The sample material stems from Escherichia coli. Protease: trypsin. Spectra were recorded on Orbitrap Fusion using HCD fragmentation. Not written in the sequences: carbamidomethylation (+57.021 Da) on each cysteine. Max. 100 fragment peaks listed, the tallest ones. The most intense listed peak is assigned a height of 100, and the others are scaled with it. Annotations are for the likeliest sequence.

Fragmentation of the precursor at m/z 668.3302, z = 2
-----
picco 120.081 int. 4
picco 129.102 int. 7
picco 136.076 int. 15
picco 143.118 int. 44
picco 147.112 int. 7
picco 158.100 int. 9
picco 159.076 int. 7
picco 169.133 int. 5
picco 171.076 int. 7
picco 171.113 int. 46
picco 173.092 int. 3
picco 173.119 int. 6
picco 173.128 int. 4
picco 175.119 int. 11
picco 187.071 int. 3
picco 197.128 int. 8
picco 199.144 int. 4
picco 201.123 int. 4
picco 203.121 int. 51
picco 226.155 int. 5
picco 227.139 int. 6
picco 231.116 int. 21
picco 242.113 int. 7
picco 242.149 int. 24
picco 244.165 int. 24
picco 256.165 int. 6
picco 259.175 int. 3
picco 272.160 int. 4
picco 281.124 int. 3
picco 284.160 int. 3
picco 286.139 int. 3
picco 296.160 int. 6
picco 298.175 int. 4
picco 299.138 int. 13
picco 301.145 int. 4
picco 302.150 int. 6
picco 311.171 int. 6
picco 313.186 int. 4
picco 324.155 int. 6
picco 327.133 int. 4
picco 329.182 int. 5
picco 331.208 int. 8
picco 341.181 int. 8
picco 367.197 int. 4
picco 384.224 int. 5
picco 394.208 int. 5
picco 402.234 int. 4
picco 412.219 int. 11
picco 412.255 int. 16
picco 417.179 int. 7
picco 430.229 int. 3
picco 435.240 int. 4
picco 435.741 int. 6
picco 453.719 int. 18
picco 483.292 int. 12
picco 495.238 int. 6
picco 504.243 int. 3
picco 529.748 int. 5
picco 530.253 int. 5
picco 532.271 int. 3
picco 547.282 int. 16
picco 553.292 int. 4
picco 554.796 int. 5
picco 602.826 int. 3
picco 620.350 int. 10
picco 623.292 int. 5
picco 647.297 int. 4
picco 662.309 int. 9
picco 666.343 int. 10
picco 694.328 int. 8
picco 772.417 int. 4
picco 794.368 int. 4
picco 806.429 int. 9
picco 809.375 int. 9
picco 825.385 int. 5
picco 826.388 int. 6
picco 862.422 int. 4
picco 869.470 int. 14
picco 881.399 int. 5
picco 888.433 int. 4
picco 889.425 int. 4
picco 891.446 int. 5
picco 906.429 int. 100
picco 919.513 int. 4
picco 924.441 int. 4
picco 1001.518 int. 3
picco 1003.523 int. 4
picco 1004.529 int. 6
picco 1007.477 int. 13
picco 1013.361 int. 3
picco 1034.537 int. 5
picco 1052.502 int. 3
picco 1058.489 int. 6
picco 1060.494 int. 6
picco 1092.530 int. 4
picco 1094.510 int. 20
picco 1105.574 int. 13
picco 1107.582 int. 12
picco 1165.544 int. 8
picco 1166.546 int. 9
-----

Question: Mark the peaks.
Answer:
175.119,y1 +R
331.208,y3 +GV
547.282,y5 +SE
662.309,y6 +D
809.375,y7 +F
906.429,y8 +P
453.719,y8(2+)
1007.477,y9 +T
504.243,y9(2+)
1094.510,y10 +S
1165.544,y11 +A
171.113,b2 +GL
242.149,b3 +A
329.182,b4 +S
430.229,b5 +T
530.253,y5-17
495.238,y9-18(2+)
311.171,b4-18
412.219,b5-18
143.118,a2
402.234,a5
159.076,internal-AS
187.071,internal-EG
272.160,internal-LAS
286.139,internal-STP
120.081,imm(F)
1166.546,y11 iso1

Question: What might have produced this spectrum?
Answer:
  GLASTPFDSEGVR (0.99)

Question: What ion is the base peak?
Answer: Peak m/z 906.429 -> y8: the last 8 residues (PFDSEGVR), charge 1+.

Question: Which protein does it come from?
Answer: Metalloprotease PmbA (pmbA, P0AFK1), residues 300 to 312.

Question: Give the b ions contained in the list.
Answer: b2, b3, b4 and b5.

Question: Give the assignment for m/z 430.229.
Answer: m/z 430.229: b5, the first 5 residues (GLAST), charge 1+.